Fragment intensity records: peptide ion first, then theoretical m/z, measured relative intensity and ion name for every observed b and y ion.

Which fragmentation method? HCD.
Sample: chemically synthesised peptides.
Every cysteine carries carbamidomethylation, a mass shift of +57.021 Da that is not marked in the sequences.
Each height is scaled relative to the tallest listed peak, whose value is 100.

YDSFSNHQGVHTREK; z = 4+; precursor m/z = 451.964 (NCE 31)
147.113(5.1%) (y1)
279.098(18.5%) (b2)
335.685(13.1%) (y5^2)
364.528(4.8%) (y9^3)
402.543(2.0%) (y10^3)
413.730(11.2%) (y7^2)
431.553(23.5%) (y11^3)
432.257(2.3%) (y3)
477.759(7.6%) (y8^2)
480.576(36.6%) (y12^3)
509.587(48.1%) (y13^3)
533.304(19.2%) (y4)
546.289(31.8%) (y9^2)
547.929(37.7%) (y14^3)
603.310(21.7%) (y10^2)
646.826(100.0%) (y11^2)
670.363(22.2%) (y5)
720.361(32.2%) (y12^2)
763.877(4.2%) (y13^2)
826.453(18.4%) (y7)
954.512(9.7%) (y8)

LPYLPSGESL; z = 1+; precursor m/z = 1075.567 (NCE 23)
211.144(1.0%) (b2)
374.207(8.7%) (b3)
405.198(0.5%) (y4)
487.292(11.6%) (b4)
492.230(0.3%) (y5)
584.344(2.6%) (b5)
589.283(100.0%) (y6)
671.376(5.1%) (b6)
702.367(19.1%) (y7)
728.398(3.6%) (b7)
857.440(20.2%) (b8)
865.430(5.5%) (y8)
944.472(10.7%) (b9)
962.483(8.9%) (y9)

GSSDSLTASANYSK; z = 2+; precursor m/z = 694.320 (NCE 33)
145.061(18.1%) (b2)
147.113(39.5%) (y1)
232.093(5.7%) (b3)
234.145(19.7%) (y2)
347.120(12.0%) (b4)
397.208(17.3%) (y3)
421.206(6.0%) (y8^2)
434.152(9.1%) (b5)
511.251(13.8%) (y4)
582.288(20.4%) (y5)
669.320(42.6%) (y6)
740.357(57.4%) (y7)
841.405(100.0%) (y8)
954.489(29.6%) (y9)
1041.521(23.9%) (y10)
1156.548(7.9%) (y11)

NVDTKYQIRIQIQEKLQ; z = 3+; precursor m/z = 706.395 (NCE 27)
147.076(93.8%) (y1)
214.119(46.7%) (b2)
260.160(39.1%) (y2)
329.146(14.7%) (b3)
388.255(11.0%) (y3)
430.193(15.1%) (b4)
517.298(6.0%) (y4)
558.288(7.3%) (b5)
578.346(9.2%) (y9^2)
634.888(7.2%) (y10^2)
645.357(6.1%) (y5)
680.373(11.4%) (b11^2)
698.917(19.9%) (y11^2)
721.352(6.0%) (b6)
736.915(8.7%) (b12^2)
758.441(4.3%) (y6)
780.449(70.0%) (y12^2)
800.944(12.4%) (b13^2)
844.496(20.3%) (y13^2)
865.465(32.6%) (b14^2)
886.499(11.4%) (y7)
895.020(40.5%) (y14^2)
929.513(52.4%) (b15^2)
952.534(100.0%) (y15^2)
986.055(36.8%) (b16^2)
1118.595(5.1%) (b9)

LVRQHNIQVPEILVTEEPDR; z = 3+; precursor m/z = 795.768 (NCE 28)
175.119(4.8%) (y1)
374.714(21.8%) (b6^2)
387.199(6.3%) (y3)
431.256(24.4%) (b7^2)
495.286(100.0%) (b8^2)
516.241(6.0%) (y4)
544.820(62.9%) (b9^2)
634.378(4.9%) (b5)
645.284(10.3%) (y5)
649.335(30.9%) (y11^2)
657.867(19.3%) (b11^2)
698.870(4.5%) (y12^2)
714.410(12.4%) (b12^2)
746.332(42.0%) (y6)
770.952(22.4%) (b13^2)
820.486(5.7%) (b14^2)
845.400(34.5%) (y7)
958.484(30.8%) (y8)
989.564(5.9%) (b8)
1071.568(14.4%) (y9)
1088.632(39.7%) (b9)
1297.663(75.1%) (y11)

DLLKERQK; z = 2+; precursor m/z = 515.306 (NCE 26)
147.113(100.0%) (y1)
229.118(26.8%) (b2)
275.171(12.7%) (y2)
401.251(42.3%) (y6^2)
431.272(13.9%) (y3)
442.253(18.6%) (b7^2)
457.793(79.8%) (y7^2)
560.315(26.3%) (y4)
688.410(26.2%) (y5)

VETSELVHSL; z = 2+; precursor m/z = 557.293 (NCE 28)
110.071(4.5%) (H immonium)
132.102(1.7%) (y1)
219.134(5.1%) (y2)
229.118(80.5%) (b2)
330.166(11.0%) (b3)
356.193(43.9%) (y3)
392.714(1.6%) (y7^2)
417.198(1.2%) (b4)
443.237(4.8%) (y8^2)
448.230(0.6%) (b8^2)
455.261(14.8%) (y4)
491.746(1.5%) (b9^2)
507.759(1.3%) (y9^2)
546.241(1.7%) (b5)
568.345(15.2%) (y5)
659.325(2.2%) (b6)
697.388(14.8%) (y6)
758.393(0.8%) (b7)
784.420(28.9%) (y7)
885.468(100.0%) (y8)
895.452(2.0%) (b8)
1014.510(18.0%) (y9)

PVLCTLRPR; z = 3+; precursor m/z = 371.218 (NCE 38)
175.119(100.0%) (y1)
197.128(34.0%) (b2)
271.182(9.3%) (y4^2)
272.172(66.9%) (y2)
321.706(14.8%) (y5^2)
401.721(39.5%) (y6^2)
428.273(4.5%) (y3)
458.263(71.5%) (y7^2)
470.243(3.1%) (b4)
507.797(25.2%) (y8^2)
541.357(7.7%) (y4)
642.405(17.3%) (y5)

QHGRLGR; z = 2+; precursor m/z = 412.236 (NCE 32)
175.119(87.5%) (y1)
232.140(29.2%) (y2)
266.125(6.2%) (b2)
279.677(13.9%) (y5^2)
325.180(24.3%) (b6^2)
345.224(45.3%) (y3)
348.207(100.0%) (y6^2)
558.347(41.7%) (y5)
649.353(57.3%) (b6)
695.406(6.3%) (y6)

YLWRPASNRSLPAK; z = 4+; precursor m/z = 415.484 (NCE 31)
147.113(56.5%) (y1)
218.150(4.8%) (y2)
277.155(7.6%) (b2)
310.171(2.3%) (b4^2)
315.203(14.5%) (y3)
347.533(4.7%) (y10^3)
393.235(0.9%) (y7^2)
399.567(5.4%) (y11^3)
428.287(2.5%) (y4)
436.751(2.1%) (y8^2)
461.593(100.0%) (y12^3)
463.234(1.0%) (b3)
472.270(2.1%) (y9^2)
481.261(1.6%) (b12^3)
499.288(63.9%) (y13^3)
520.796(38.1%) (y10^2)
598.847(1.1%) (y11^2)
616.320(2.6%) (b10^2)
619.335(38.4%) (b4)
672.862(5.7%) (b11^2)
691.886(3.5%) (y12^2)
872.495(1.0%) (y8)
943.532(1.2%) (y9)
1040.585(1.0%) (y10)

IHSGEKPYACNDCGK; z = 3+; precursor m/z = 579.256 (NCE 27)
147.113(1.1%) (y1)
204.134(1.4%) (y2)
251.150(33.3%) (b2)
338.182(3.2%) (b3)
364.165(7.7%) (y3)
375.201(1.1%) (b7^2)
377.136(0.6%) (y6^2)
412.655(0.4%) (y7^2)
456.732(1.8%) (b8^2)
479.192(0.6%) (y4)
492.251(1.5%) (b9^2)
524.246(1.8%) (b5)
542.713(6.9%) (y9^2)
572.266(0.7%) (b10^2)
593.235(2.0%) (y5)
606.760(4.3%) (y10^2)
652.341(1.6%) (b6)
671.282(1.2%) (y11^2)
686.801(3.6%) (b12^2)
699.792(10.1%) (y12^2)
743.308(100.0%) (y13^2)
753.265(4.6%) (y6)
766.816(0.3%) (b13^2)
795.327(1.1%) (b14^2)
811.838(5.3%) (y14^2)
824.303(5.9%) (y7)
987.366(2.6%) (y8)
1084.419(14.6%) (y9)

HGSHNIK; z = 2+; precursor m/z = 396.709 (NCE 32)
147.113(29.7%) (y1)
195.088(13.1%) (b2)
210.093(15.4%) (b4^2)
260.197(10.0%) (y2)
267.114(100.0%) (b5^2)
282.120(9.8%) (b3)
323.656(8.0%) (b6^2)
374.240(5.9%) (y3)
419.179(27.4%) (b4)
511.299(4.1%) (y4)
533.221(33.0%) (b5)
598.331(4.6%) (y5)
646.306(7.3%) (b6)
655.352(19.7%) (y6)

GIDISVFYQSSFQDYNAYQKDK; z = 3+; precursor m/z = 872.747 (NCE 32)
147.113(13.3%) (y1)
171.113(55.3%) (b2)
262.140(17.0%) (y2)
286.140(100.0%) (b3)
390.235(22.5%) (y3)
518.293(13.7%) (y4)
681.357(16.5%) (y5)
752.394(17.6%) (y6)
866.437(23.4%) (y7)
942.924(18.1%) (y15^2)
1016.458(31.2%) (y16^2)
1029.500(21.4%) (y8)
1109.508(15.3%) (y18^2)
1144.527(25.1%) (y9)
1593.718(30.1%) (y13)